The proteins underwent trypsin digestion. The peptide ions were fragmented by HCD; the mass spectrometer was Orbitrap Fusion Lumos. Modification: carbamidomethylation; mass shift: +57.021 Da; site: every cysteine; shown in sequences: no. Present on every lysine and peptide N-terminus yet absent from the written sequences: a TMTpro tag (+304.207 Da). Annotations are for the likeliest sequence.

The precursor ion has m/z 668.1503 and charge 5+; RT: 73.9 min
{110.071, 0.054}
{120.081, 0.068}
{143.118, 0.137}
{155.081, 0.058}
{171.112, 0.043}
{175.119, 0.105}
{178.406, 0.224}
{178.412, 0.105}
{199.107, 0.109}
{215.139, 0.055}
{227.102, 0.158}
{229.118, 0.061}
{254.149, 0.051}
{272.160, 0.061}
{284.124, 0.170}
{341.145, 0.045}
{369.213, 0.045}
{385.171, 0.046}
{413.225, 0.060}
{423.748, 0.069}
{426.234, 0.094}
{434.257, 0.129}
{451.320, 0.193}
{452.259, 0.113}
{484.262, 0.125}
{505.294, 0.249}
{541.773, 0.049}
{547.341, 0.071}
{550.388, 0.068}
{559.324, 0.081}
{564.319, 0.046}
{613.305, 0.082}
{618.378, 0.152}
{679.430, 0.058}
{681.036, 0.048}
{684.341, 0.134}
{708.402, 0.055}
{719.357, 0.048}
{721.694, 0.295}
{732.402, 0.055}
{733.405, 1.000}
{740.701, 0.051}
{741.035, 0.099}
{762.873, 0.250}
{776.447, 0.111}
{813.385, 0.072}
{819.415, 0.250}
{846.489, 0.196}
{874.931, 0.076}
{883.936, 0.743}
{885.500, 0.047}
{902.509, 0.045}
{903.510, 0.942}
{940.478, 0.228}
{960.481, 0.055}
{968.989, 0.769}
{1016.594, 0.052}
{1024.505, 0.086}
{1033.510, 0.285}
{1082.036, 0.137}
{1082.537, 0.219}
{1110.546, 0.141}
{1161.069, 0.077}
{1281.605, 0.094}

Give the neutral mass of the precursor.
Neutral mass = 5 × (m/z − 1.00728) = 3335.715 Da.

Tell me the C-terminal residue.
Arginine, R.

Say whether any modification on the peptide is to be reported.
No modification to report.

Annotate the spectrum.
110.071 imm. H; 143.118 internal LG-CO; 155.081 internal GP; 171.112 internal LG; 175.119 y1; 199.107 internal PE-CO; 215.139 internal IT; 227.102 internal PE; 229.118 internal LD; 254.149 internal GIT-H2O; 272.160 internal GIT; 284.124 internal GPE; 341.145 internal GPEG; 369.213 internal ITGP; 385.171 internal TGPE; 413.225 y3; 434.257 b1; 484.262 y4; 505.294 b2; 613.305 y5; 618.378 b3; 684.341 y6; 719.357 y12++; 721.694 y19+++; 733.405 b4; 740.701 y20+++; 741.035 y20+++ isotope; 762.873 y13++; 813.385 y7; 819.415 y14++; 846.489 b5; 874.931 y15-H2O++; 883.936 y15++; 885.500 b6-H2O; 903.510 b6; 940.478 y16++; 960.481 y17-NH3++; 968.989 y17++; 1016.594 b7; 1024.505 y18-H2O++; 1033.510 y18++; 1082.036 y19++; 1082.537 y19++ isotope; 1110.546 y20++; 1161.069 y21++; 1281.605 y11

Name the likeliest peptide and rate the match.
EALDLGITGPEGIEISRPEELEAEATHR - 0.99